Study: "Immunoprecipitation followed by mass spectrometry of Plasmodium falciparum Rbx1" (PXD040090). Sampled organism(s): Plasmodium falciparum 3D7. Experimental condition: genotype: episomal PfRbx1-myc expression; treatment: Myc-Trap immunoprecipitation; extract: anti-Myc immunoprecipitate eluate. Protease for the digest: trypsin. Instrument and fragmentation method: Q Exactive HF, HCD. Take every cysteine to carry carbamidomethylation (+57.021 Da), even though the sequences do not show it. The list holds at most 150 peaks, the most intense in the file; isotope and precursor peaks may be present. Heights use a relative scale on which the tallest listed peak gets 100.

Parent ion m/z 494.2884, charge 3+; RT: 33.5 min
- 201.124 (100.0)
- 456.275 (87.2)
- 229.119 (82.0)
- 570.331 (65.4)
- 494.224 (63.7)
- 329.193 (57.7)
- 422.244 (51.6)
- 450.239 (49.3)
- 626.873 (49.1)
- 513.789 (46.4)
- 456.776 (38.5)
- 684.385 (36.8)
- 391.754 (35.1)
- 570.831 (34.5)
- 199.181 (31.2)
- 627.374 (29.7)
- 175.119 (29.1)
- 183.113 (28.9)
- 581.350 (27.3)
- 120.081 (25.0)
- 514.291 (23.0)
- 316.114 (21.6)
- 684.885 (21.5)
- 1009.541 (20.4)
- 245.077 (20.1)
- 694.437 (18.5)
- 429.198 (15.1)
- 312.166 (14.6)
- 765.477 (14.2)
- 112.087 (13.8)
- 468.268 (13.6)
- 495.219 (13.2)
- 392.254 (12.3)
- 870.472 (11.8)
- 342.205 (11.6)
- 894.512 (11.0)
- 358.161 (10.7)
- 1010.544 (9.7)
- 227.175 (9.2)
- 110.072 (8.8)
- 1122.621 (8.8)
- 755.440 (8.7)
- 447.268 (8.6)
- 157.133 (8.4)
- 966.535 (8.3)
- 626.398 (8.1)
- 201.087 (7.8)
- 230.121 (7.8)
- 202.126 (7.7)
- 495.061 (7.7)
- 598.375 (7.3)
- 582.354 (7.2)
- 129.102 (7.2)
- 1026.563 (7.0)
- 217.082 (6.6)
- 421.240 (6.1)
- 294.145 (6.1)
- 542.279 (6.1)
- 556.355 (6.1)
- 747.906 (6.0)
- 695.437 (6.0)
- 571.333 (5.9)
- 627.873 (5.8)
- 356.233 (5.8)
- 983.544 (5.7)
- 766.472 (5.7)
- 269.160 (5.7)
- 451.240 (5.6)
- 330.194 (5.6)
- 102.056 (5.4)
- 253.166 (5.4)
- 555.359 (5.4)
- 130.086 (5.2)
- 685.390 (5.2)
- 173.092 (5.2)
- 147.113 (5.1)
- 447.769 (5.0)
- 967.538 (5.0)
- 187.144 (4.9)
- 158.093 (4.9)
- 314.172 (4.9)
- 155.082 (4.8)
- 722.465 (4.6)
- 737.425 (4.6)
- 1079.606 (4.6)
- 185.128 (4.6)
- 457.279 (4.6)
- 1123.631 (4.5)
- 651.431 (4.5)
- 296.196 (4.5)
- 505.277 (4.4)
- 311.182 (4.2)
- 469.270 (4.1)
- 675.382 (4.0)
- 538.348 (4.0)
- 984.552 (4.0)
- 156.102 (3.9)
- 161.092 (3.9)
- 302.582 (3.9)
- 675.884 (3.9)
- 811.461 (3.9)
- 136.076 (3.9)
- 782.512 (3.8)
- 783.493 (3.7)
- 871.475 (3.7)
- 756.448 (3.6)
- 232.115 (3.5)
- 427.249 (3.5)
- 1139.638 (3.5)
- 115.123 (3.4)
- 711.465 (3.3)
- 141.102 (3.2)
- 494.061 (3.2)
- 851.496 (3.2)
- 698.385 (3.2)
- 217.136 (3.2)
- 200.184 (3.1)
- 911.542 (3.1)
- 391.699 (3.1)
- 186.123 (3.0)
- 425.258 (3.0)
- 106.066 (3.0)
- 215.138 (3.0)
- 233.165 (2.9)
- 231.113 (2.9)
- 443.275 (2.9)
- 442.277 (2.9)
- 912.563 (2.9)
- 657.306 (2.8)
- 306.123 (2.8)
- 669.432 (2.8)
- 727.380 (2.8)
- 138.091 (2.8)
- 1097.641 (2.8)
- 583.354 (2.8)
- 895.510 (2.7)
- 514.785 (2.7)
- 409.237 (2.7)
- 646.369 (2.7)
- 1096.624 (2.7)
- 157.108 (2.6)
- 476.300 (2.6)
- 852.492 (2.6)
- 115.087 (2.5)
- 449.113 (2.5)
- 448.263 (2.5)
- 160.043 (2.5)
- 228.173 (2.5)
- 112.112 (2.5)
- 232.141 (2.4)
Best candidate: IDLIDEALLRPGR
Chance of being right: 0.50
Alternative assignments: IDILDEALLRPGR (prob. 0.50)
The I/L forms fit the peaks equally well.
Neutral mass: 1479.843 Da
Peak identities (top candidate): y1 = 175.119; y2 = 232.141; y3 = 329.193; y5 = 598.375; y6 = 711.465; y6^2 = 356.233; y7^2 = 391.754; y8 = 911.542; y8^2 = 456.275; y9 = 1026.563; y9^2 = 513.789; y10^2 = 570.331; y11^2 = 626.873; y12^2 = 684.385; b2 = 229.119; b3 = 342.205; y1-18 = 157.108; y1-17 = 158.093; y3-18 = 311.182; y3-17 = 312.166; y4-17 = 468.268; y5-17 = 581.350; y6-17 = 694.437; y7-17 = 765.477; y8-17 = 894.512; y8-18^2 = 447.268; y9-17 = 1009.541; y9-17^2 = 505.277; y10-17 = 1122.621; y12-18^2 = 675.382; a2 = 201.124; PG internal = 155.082; AL-28 internal = 157.133; EA-28 internal = 173.092; AL internal = 185.128; LI-28 internal = 199.181; EA internal = 201.087; DE-28 internal = 217.082; LI internal = 227.175; DE internal = 245.077; EAL internal = 314.172; DEA internal = 316.114; IDE internal = 358.161; IDEA internal = 429.198; immonium E = 102.056; immonium R-17 = 112.087; LI-28 internal iso1 = 200.184; a2 iso1 = 202.126; b2 iso1 = 230.121; y3 iso1 = 330.194; y7^2 iso1 = 392.254; y8-18^2 iso1 = 447.769; y8^2 iso1 = 456.776; y8^2 iso2 = 457.279; y4-17 iso1 = 469.270; y9^2 iso1 = 514.291; y10^2 iso1 = 570.831; y10^2 iso2 = 571.333; y5-17 iso1 = 582.354; y5-17 iso2 = 583.354; y11^2 iso1 = 627.374; y11^2 iso2 = 627.873; y12-18^2 iso1 = 675.884; y12^2 iso1 = 684.885; y12^2 iso2 = 685.390; y6-17 iso1 = 695.437; y8-17 iso1 = 895.510; y9-17 iso1 = 1010.544; y10-17 iso1 = 1123.631